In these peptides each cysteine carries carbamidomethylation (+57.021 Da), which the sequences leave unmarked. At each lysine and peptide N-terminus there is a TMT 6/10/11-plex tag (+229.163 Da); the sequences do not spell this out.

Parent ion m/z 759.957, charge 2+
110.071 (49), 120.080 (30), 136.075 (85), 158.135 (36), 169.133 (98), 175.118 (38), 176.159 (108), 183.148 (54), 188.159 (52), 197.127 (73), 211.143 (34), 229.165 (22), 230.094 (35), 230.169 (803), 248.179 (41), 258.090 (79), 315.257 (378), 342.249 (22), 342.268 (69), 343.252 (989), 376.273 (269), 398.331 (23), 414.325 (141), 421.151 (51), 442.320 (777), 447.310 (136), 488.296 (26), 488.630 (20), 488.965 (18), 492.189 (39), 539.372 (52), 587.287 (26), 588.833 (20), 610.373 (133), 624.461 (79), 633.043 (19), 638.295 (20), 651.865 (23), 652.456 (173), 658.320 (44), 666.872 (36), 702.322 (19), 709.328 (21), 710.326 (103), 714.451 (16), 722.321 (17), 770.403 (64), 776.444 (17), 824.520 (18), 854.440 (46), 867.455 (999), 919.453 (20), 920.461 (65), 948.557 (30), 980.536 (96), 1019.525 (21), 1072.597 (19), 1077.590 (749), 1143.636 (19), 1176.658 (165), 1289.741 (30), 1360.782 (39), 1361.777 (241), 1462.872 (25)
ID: IVPLPCYAK
Confidence: confident
Monoisotopic mass: 1517.9046 Da
Explained intensity: 82%
Cleavages seen: 8 of 8
From protein: Agmatine deiminase (NEMVEDRAFT_v1g201408, A7RSD4)
Position in protein: 236-244
Residues whose order the peaks leave open: none
Peak assignments:
136.075 immonium Y
169.133 VP-CO internal
183.148 PL-CO internal
197.127 VP internal
211.143 PL internal
230.094 PC-CO internal
230.169 intact tag
258.090 PC internal
315.257 a1
343.252 b1
376.273 y1
414.325 a2
421.151 PCY internal
442.320 b2
447.310 y2
492.189 PCYA internal
539.372 b3
588.833 y8++
610.373 y3
624.461 a4
652.456 b4
702.322 PLPCYA internal
770.403 y4
867.455 y5
980.536 y6
1072.597 b7
1077.590 y7
1143.636 b8
1176.658 y8

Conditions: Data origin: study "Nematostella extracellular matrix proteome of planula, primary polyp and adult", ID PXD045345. The sample analysed here came from Nematostella vectensis. The sample: material: decellularized mesoglea (extracellular matrix). The digest was prepared with trypsin. Instrument used: Q Exactive.